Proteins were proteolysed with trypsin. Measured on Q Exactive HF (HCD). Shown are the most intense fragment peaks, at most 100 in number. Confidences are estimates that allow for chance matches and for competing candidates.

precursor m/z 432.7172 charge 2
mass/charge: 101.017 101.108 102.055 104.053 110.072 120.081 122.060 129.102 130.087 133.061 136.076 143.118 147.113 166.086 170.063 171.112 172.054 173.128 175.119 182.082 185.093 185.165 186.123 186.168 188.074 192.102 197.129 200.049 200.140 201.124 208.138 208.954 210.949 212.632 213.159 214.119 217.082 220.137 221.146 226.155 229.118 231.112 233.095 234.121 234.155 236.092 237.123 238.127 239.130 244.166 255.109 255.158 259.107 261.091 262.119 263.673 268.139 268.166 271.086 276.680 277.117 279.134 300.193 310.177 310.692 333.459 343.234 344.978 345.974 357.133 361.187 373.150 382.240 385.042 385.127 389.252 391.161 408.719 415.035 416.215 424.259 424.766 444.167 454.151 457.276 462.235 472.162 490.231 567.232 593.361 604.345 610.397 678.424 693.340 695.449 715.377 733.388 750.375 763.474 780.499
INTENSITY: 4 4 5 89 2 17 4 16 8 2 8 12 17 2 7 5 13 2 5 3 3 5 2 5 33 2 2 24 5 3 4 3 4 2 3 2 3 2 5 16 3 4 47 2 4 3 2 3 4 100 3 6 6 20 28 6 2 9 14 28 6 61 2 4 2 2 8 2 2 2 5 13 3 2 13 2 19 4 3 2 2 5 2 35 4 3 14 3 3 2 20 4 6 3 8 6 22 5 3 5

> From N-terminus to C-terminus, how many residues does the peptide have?
7 residues.

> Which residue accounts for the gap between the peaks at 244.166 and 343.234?
A gap of 99.068 fits valine (V), residue mass 99.068.

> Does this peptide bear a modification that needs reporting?
None to report.

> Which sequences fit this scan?
MEFNVPK
Confidence: confident
Alternatives: -

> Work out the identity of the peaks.
147.113 [y1], 244.166 [y2], 343.234 [y3], 457.276 [y4], 604.345 [y5], 733.388 [y6], 261.091 [b2], 129.102 [y1-H2O], 130.087 [y1-NH3], 226.155 [y2-H2O], 715.377 [y6-H2O], 233.095 [a2], 361.187 [FNV internal], 373.150 [EFN-H2O internal], 391.161 [EFN internal], 490.231 [EFNV internal], 101.108 [immonium K], 102.055 [immonium E], 104.053 [immonium M], 120.081 [immonium F]

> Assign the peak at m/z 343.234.
It is y3 at m/z 343.234: the last 3 residues (VPK), charge 1+.

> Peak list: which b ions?
b2.

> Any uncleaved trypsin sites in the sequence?
Zero.

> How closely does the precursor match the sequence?
The mass error is -1.5 ppm, as the calculated m/z is 432.7178.